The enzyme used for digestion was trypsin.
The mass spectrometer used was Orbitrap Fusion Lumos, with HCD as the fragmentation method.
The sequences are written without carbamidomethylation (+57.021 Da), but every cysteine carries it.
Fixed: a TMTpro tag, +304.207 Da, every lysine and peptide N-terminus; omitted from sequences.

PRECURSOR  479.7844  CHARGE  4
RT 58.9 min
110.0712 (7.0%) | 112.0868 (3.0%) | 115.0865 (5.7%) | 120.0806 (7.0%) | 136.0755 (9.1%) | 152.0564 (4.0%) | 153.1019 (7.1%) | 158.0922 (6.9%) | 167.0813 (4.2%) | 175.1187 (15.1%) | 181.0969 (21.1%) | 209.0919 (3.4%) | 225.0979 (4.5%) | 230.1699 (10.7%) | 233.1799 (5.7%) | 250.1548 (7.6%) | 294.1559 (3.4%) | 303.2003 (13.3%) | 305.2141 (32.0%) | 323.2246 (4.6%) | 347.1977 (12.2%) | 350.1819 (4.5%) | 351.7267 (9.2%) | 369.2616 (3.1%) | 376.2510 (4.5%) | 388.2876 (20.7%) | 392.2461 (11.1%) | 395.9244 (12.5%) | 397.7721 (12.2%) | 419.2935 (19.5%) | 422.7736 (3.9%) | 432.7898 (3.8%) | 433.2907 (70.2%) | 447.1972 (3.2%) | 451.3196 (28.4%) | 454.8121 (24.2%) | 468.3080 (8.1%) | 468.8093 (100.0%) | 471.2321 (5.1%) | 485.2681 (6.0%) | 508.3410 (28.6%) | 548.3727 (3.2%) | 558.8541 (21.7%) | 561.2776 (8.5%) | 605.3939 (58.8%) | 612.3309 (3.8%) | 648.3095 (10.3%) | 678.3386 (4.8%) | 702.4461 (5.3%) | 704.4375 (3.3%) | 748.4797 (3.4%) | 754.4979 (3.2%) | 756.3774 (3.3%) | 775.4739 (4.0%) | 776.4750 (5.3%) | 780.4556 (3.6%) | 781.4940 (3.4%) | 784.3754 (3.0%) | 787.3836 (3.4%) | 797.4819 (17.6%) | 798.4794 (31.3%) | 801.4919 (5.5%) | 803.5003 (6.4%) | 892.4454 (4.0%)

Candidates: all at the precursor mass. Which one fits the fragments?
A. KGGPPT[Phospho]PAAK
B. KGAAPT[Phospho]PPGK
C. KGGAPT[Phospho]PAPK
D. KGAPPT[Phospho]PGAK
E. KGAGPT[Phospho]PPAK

Answer: B (KGAAPT[Phospho]PPGK). b and y ions that find a matching peak: 3 for A, 10 for B, 4 for C, 4 for D and 4 for E.

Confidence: secure, 99%
Peak assignments: 451.3196 = y1 +K; 508.3410 = y2 +G; 605.3939 = y3 +P; 303.2003 = y3²⁺; 702.4461 = y4 +P; 351.7267 = y4²⁺; 369.2616 = b1²⁺ +K; 397.7721 = b2²⁺ +G; 433.2907 = b3²⁺ +A; 468.8093 = b4²⁺ +A; 558.8541 = b6-H3PO4²⁺; 305.2141 = whole tag